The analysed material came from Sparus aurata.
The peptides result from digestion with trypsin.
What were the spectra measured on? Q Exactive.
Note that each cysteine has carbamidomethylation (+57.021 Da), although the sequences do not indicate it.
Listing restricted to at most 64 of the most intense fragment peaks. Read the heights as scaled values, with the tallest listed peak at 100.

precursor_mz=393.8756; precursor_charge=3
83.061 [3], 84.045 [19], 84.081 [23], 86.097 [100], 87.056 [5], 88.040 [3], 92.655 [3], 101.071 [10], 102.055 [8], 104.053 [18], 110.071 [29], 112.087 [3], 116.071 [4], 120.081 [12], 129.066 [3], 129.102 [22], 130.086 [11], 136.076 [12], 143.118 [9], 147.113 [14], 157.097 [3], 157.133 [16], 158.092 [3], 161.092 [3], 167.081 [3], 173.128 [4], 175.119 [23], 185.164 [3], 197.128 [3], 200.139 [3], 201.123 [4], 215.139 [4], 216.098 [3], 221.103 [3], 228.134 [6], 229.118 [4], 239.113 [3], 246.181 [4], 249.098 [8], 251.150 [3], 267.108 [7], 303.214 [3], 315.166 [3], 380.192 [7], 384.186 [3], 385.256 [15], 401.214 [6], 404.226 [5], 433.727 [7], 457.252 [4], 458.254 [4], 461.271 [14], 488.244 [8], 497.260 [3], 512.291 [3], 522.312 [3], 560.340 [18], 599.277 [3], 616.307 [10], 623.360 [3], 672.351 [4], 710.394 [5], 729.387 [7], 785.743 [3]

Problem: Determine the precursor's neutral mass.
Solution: With 1.00728 as the proton mass, (m/z − 1.00728) × 3 = 1178.605 Da.

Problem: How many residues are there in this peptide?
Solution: Residue count: 10.

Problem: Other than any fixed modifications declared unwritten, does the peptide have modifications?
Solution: No, nothing to report.

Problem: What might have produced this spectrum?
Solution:
- ALEHLQSPER (99%)

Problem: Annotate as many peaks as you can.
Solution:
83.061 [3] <none>, 84.045 [19] <immonium E-H2O>, 84.081 [23] <none>, 86.097 [100] <immonium L/I>, 87.056 [5] <none>, 88.040 [3] <none>, 92.655 [3] <none>, 101.071 [10] <immonium Q>, 102.055 [8] <immonium E>, 104.053 [18] <none>, 110.071 [29] <immonium H>, 112.087 [3] <immonium R-NH3>, 116.071 [4] <none>, 120.081 [12] <none>, 129.066 [3] <none>, 129.102 [22] <none>, 130.086 [11] <none>, 136.076 [12] <none>, 143.118 [9] <none>, 147.113 [14] <none>, 157.097 [3] <none>, 157.133 [16] <a2>, 158.092 [3] <y1-NH3>, 161.092 [3] <none>, 167.081 [3] <none>, 173.128 [4] <none>, 175.119 [23] <y1>, 185.164 [3] <none>, 197.128 [3] <none>, 200.139 [3] <none>, 201.123 [4] <none>, 215.139 [4] <none>, 216.098 [3] <none>, 221.103 [3] <none>, 228.134 [6] <none>, 229.118 [4] <none>, 239.113 [3] <none>, 246.181 [4] <none>, 249.098 [8] <none>, 251.150 [3] <none>, 267.108 [7] <none>, 303.214 [3] <none>, 315.166 [3] <none>, 380.192 [7] <int LEH>, 384.186 [3] <y3-NH3>, 385.256 [15] <none>, 401.214 [6] <y3>, 404.226 [5] <none>, 433.727 [7] <y7++>, 457.252 [4] <none>, 458.254 [4] <none>, 461.271 [14] <none>, 488.244 [8] <y4>, 497.260 [3] <none>, 512.291 [3] <none>, 522.312 [3] <none>, 560.340 [18] <none>, 599.277 [3] <y5-NH3>, 616.307 [10] <y5>, 623.360 [3] <none>, 672.351 [4] <none>, 710.394 [5] <none>, 729.387 [7] <y6>, 785.743 [3] <none>

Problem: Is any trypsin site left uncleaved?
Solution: None were missed.

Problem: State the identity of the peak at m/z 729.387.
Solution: m/z 729.387 represents y6, namely the last 6 residues (LQSPER), charge 1+.